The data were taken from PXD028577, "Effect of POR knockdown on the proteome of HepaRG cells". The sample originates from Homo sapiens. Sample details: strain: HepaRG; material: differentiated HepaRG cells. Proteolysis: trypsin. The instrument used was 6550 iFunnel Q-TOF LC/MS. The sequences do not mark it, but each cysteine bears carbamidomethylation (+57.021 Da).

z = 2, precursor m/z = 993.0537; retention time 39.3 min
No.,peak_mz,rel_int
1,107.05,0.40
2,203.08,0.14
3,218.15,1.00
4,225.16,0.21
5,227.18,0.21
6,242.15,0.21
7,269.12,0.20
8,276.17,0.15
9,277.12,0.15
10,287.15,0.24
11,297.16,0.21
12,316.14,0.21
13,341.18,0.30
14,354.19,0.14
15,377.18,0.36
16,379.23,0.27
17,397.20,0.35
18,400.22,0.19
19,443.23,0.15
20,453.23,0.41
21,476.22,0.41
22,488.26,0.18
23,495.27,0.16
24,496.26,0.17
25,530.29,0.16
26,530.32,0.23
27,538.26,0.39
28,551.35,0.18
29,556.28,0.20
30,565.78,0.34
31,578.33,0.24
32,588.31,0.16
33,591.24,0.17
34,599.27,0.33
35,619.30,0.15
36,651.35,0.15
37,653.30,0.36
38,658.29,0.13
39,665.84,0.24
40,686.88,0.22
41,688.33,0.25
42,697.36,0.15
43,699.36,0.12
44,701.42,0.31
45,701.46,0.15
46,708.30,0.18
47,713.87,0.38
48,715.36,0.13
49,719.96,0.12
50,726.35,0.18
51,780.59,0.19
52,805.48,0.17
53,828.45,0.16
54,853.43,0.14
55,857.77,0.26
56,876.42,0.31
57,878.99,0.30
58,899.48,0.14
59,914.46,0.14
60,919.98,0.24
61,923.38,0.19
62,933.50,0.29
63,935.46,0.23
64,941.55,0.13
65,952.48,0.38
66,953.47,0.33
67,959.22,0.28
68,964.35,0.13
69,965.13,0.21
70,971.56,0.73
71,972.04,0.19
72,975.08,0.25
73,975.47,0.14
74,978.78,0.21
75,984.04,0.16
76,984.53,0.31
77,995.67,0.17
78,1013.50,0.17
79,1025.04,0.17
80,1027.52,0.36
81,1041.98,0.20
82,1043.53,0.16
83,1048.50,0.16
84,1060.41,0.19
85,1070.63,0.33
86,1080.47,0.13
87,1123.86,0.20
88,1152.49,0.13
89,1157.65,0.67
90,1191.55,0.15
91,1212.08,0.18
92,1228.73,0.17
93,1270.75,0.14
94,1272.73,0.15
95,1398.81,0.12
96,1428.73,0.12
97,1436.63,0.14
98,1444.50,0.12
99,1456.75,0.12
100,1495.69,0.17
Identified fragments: 218.15 is y2 +AK, 530.32 is y5 +QLA, 701.42 is y6 +K[Carbamyl], 1070.63 is y9 +QLQ, 1157.65 is y10 +S, 1270.75 is y11 +L, 1398.81 is y12 +Q, 878.99 is y16++, 715.36 is b7, 828.45 is b8 +L, 1043.53 is b10 +SQ, 697.36 is b7-H2O, 984.04 is precursor-H2O++, 984.53 is precursor-NH3++
Proposed peptide: IDSLSAQLSQLQK[Carbamyl]QLAAK
ID confidence: 75%
Not ruled out: IDSLSAQLSQLQKQLAAK[Carbamyl] (10%)
Localization is not certain.
Taxon: Homo sapiens